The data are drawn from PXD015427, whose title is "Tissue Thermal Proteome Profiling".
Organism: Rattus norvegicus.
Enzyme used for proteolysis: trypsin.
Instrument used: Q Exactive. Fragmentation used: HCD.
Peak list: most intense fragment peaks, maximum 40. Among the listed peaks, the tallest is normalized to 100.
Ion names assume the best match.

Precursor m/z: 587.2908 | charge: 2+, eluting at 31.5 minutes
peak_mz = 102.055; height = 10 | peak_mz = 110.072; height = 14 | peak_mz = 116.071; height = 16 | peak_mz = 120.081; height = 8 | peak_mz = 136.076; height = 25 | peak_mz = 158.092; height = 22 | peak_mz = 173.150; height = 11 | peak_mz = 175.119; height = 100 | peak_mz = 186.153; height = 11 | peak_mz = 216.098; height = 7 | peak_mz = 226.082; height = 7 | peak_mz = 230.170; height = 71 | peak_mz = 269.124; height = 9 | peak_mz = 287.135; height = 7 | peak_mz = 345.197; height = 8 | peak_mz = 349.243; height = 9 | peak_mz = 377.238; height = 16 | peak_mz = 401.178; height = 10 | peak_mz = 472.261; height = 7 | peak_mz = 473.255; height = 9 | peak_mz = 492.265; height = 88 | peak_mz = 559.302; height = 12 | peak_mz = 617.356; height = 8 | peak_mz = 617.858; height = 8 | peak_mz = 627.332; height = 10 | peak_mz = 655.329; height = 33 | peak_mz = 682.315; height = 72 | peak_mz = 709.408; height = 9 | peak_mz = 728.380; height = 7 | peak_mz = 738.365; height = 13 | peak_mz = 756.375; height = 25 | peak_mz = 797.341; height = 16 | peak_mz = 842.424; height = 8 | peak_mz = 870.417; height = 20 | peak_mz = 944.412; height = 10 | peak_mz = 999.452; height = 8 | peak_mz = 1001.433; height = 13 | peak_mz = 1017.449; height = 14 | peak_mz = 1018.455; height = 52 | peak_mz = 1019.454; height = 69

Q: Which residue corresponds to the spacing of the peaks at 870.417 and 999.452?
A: The gap is 129.035, which matches glutamate (E), residue mass 129.043.

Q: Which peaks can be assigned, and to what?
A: 175.12 y1 +R | 682.32 y5 | 797.34 y6 +D | 377.24 b1 +[TMT6plex]-F | 492.27 b2 +D | 655.33 b3 +Y | 756.38 b4 +T | 870.42 b5 +N | 999.45 b6 +E | 158.09 y1-NH3 | 287.14 y2-NH3 | 401.18 y3-NH3 | 738.37 b4-H2O | 349.24 a1 | 627.33 a3 | 728.38 a4 | 842.42 a5 | 216.10 int TN | 102.06 imm(E) | 120.08 imm(F) | 136.08 imm(Y) | 230.17 whole tag

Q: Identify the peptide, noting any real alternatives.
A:
1. [TMT6plex]-FDYTNER: 0.99

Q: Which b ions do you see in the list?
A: b1, b2, b3, b4, b5 and b6.

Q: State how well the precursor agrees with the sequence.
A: The m/z should be 587.2905 in theory, so the error is +0.5 ppm.

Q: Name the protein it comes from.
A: DNA-directed RNA polymerase subunit (Polr2a, D4A5A6), residues 922 to 928.

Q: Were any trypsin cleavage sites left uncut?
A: No missed cleavages.